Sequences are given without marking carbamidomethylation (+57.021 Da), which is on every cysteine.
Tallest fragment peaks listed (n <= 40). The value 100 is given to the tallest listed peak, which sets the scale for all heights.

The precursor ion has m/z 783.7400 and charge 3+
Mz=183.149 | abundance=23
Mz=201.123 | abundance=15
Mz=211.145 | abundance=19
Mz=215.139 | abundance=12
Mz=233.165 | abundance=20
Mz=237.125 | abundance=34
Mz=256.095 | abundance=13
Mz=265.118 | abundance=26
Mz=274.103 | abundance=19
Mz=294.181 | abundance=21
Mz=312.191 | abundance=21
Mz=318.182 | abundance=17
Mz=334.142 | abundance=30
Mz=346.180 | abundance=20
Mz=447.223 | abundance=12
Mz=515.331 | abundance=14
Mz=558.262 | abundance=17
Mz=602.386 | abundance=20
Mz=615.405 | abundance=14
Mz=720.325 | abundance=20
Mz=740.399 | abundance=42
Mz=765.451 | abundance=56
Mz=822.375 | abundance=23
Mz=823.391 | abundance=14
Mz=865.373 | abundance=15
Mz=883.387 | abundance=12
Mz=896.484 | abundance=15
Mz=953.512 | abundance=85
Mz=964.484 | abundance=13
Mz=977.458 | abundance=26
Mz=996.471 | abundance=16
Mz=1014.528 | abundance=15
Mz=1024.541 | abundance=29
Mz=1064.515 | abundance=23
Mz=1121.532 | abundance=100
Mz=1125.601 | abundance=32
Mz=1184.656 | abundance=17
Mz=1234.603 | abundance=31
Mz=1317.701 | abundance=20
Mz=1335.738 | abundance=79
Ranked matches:
1. DGTYTVTYIPLTAGMYTLQLK	probable, 90%
Modified residues: none
Theoretical neutral mass: 2348.1974 Da
Precursor mass error: +0.3 ppm
Bond coverage: 8 of 20
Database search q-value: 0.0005
Protein match: Filamin-B isoform X1 (flnba, A0AC58GU10)
Measured neutral mass: 2348.198 Da
Residues the ladder does not order: D1-T3, Y4-I9, P10-L11, T17-K21
Marked peaks:
Mz=183.149 | abundance=23 | ion=?
Mz=201.123 | abundance=15 | ion=?
Mz=211.145 | abundance=19 | ion=?
Mz=215.139 | abundance=12 | ion=?
Mz=233.165 | abundance=20 | ion=?
Mz=237.125 | abundance=34 | ion=?
Mz=256.095 | abundance=13 | ion=b3-H2O+
Mz=265.118 | abundance=26 | ion=?
Mz=274.103 | abundance=19 | ion=b3+
Mz=294.181 | abundance=21 | ion=int(PLT-H2O)
Mz=312.191 | abundance=21 | ion=int(PLT)
Mz=318.182 | abundance=17 | ion=?
Mz=334.142 | abundance=30 | ion=?
Mz=346.180 | abundance=20 | ion=?
Mz=447.223 | abundance=12 | ion=?
Mz=515.331 | abundance=14 | ion=?
Mz=558.262 | abundance=17 | ion=?
Mz=602.386 | abundance=20 | ion=y5+
Mz=615.405 | abundance=14 | ion=?
Mz=720.325 | abundance=20 | ion=b7-H2O+
Mz=740.399 | abundance=42 | ion=?
Mz=765.451 | abundance=56 | ion=y6+
Mz=822.375 | abundance=23 | ion=?
Mz=823.391 | abundance=14 | ion=?
Mz=865.373 | abundance=15 | ion=?
Mz=883.387 | abundance=12 | ion=b8-H2O+
Mz=896.484 | abundance=15 | ion=y7+
Mz=953.512 | abundance=85 | ion=y8+
Mz=964.484 | abundance=13 | ion=?
Mz=977.458 | abundance=26 | ion=?
Mz=996.471 | abundance=16 | ion=b9-H2O+
Mz=1014.528 | abundance=15 | ion=?
Mz=1024.541 | abundance=29 | ion=y9+
Mz=1064.515 | abundance=23 | ion=?
Mz=1121.532 | abundance=100 | ion=?
Mz=1125.601 | abundance=32 | ion=y10+
Mz=1184.656 | abundance=17 | ion=?
Mz=1234.603 | abundance=31 | ion=?
Mz=1317.701 | abundance=20 | ion=y12-H2O+
Mz=1335.738 | abundance=79 | ion=y12+

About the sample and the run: The sample was taken from Danio rerio. The sample was digested using trypsin. Mass spectrometer used: Q Exactive HF. Peaks come from MaxQuant's processed lists, in which most multiply charged fragments are given as 1+.